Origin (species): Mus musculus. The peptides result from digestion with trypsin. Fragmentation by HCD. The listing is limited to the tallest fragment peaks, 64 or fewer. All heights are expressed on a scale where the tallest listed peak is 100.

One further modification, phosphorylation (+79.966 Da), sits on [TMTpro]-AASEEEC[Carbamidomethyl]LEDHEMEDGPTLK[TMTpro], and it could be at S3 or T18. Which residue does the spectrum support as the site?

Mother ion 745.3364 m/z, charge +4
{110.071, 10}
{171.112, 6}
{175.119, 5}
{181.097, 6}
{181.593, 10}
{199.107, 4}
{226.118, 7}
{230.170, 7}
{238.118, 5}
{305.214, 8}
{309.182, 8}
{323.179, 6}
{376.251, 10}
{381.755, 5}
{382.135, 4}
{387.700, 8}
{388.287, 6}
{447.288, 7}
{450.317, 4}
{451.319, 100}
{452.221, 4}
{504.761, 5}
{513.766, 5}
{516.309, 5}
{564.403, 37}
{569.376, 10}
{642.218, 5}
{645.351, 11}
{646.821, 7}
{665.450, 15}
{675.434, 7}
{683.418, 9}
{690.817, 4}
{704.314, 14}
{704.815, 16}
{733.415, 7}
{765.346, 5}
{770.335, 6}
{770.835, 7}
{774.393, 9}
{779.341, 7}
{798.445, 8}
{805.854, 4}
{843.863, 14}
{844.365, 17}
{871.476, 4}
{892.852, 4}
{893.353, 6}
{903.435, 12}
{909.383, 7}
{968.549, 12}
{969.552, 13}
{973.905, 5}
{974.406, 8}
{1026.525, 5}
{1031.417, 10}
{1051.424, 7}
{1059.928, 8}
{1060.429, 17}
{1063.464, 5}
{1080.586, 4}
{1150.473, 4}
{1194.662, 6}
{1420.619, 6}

The modification is located at S3, i.e. [TMTpro]-AAS[Phospho]EEEC[Carbamidomethyl]LEDHEMEDGPTLK[TMTpro]. A modification at S3 accounts for y4++ at 381.755, y3 at 665.450 and b12++ at 892.852, whereas one at T18 does not.

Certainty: 99%
Annotated peaks:
y1: 451.319
y2: 564.403
b12-H3PO4++ isotope: 844.365
b16-H3PO4++ isotope: 1060.429
y3: 665.450
b12-H3PO4++: 843.863
b6-H3PO4: 903.435
b4-H3PO4: 645.351
b15-H3PO4++: 1031.417
b1: 376.251
immonium H: 110.071
b5-H3PO4: 774.393
cleaved tag: 305.214
b16-H3PO4++: 1059.928
b14-H3PO4++ isotope: 974.406
b2: 447.288
b11-H3PO4++: 779.341
b13-H3PO4++: 909.383
b12++ isotope: 893.353
internal PT-CO: 171.112
internal PT-H2O: 181.097
b10-H3PO4: 1420.619
b3-H3PO4: 516.309
b14-H3PO4++: 973.905
y4++: 381.755
b7-H3PO4: 1063.464
internal EDH: 382.135
b12++: 892.852
internal PT: 199.107